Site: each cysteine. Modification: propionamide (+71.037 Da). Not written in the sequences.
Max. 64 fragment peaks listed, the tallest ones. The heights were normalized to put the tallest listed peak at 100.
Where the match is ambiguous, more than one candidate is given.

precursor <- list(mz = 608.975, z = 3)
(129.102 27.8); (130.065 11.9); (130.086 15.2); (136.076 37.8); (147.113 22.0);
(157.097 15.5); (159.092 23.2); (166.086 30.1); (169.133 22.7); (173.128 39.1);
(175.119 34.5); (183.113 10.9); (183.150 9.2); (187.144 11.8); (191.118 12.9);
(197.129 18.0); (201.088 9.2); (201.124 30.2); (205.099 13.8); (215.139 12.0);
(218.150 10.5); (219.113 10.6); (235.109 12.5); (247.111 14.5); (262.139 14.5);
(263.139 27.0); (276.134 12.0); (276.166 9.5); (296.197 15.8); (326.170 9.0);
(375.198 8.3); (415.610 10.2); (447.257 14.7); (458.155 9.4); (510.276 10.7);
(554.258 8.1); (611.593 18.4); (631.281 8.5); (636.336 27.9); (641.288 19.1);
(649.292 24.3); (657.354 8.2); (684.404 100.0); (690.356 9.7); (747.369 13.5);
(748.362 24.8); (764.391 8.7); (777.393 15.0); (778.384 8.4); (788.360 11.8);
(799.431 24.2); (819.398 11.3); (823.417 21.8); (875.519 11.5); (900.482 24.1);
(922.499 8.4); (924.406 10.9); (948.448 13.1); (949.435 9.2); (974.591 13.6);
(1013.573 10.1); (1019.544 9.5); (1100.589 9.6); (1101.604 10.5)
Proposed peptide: HPEEGVVAELQGFAVDK, confident
Modified residues: none; Elemental formula: C81H125N21O27; Intensity explained: 19%; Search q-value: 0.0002; From protein: CKLF-like MARVEL transmembrane domain-containing protein 5 (CMTM5, Q96DZ9); Residues: 11-27; Neutral mass: 1823.903 Da; Stretches of unproven order: H1-V6, G12-V15
Peak labels:
| m/z | ion |
|---|---|
| 636.336 | y6 |
| 129.102 | y1-H2O |
| 748.362 | b7 |
| 649.292 | b6 |
| 147.113 | y1 |
| 130.086 | y1-NH3 |
| 262.139 | y2 |
| 747.369 | y7-NH3 |
| 948.448 | b9 |
| 819.398 | b8 |
| 764.391 | y7 |
| 631.281 | b6-H2O |

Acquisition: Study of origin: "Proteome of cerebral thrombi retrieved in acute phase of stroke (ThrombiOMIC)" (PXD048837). Sample from Homo sapiens. Sample details: material: cerebral thrombus; clinical group: acute ischemic stroke with large vessel occlusion; treatment: mechanical thrombectomy; extract: gel portion 130-40 kDa, in-gel tryptic digest. Cleavage enzyme: trypsin. Mass spectrometer: Q Exactive. Fragmentation method: HCD.